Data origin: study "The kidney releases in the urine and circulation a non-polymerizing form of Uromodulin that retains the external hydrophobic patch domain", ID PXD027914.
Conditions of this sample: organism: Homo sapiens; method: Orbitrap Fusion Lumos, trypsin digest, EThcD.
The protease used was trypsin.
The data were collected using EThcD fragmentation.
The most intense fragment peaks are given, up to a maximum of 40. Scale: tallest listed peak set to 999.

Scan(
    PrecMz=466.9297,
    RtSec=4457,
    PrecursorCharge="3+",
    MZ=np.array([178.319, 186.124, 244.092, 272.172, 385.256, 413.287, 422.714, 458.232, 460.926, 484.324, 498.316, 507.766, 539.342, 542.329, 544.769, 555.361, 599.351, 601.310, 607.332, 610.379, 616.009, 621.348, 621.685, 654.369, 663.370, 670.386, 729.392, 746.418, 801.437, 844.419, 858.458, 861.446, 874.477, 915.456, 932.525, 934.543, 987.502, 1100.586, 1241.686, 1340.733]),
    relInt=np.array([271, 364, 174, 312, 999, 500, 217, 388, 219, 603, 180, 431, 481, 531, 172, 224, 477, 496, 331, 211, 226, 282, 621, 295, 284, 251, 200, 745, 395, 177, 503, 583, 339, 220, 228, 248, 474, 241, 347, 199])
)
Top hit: GKPLEGFDAVIPR
Reliability: firm, 99%
Modifications: none | Formula: C64H103N17O18 | Precursor mass error: +0.4 ppm | Intensity explained: 79% | Bond coverage: 12 of 12 | Neutral mass: 1397.767 Da
Fragment annotation: b2 186.12, y2 272.17, y3 385.26, c4 413.29, b8²⁺ 422.71, b9²⁺ 458.23, p-H2O³⁺ 460.93, y4 484.32, b10²⁺ 507.77, z5 539.34, c5 542.33, y5 555.36, c6 599.35, y11²⁺ 607.33, c12²⁺ 621.35, z6 654.37, z12²⁺ 663.37, y6 670.39, b7 729.39, c7 746.42, z7 801.44, b8 844.42, z8 858.46, c8 861.45, y8 874.48, b9 915.46, z9 987.50, z10 1100.59, c12 1241.69